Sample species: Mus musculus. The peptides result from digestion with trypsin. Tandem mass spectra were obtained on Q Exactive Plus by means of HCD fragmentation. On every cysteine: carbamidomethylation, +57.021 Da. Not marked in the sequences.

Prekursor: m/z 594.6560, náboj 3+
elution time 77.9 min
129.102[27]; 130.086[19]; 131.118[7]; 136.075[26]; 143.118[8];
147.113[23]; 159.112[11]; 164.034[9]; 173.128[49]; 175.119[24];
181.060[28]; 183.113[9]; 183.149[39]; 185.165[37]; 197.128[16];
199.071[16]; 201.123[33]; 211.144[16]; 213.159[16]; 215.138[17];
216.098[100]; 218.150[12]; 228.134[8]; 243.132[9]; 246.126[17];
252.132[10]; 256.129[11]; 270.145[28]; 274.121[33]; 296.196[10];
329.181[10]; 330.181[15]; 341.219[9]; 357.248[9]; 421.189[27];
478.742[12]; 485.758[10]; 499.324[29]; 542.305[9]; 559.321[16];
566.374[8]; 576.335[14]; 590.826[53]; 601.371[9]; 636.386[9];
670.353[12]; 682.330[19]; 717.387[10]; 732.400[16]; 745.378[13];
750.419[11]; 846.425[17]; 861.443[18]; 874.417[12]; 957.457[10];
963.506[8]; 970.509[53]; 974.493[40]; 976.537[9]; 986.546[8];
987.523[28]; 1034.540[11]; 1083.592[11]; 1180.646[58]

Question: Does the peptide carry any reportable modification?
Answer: No, there is none to report.

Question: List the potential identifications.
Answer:
- SQISSVPIGYNHPALAK, probability 0.99

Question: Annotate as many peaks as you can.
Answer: 147.113: y1; 218.150: y2; 499.324: y5; 636.386: y6; 750.419: y7; 970.509: y9; 485.758: y9 2+; 1083.592: y10; 542.305: y10 2+; 1180.646: y11; 590.826: y11 2+; 216.098: b2; 329.181: b3; 129.102: y1-H2O; 130.086: y1-NH3; 201.123: y2-NH3; 199.071: b2-NH3; 682.330: PIGYNH internal; 136.075: immonium Y

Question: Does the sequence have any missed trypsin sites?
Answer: None.

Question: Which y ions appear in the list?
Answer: y1, y2, y5, y6, y7, y9, y10 and y11.

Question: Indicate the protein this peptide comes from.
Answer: 4-aminobutyrate aminotransferase, mitochondrial (Abat, P61922), residues 98 to 114.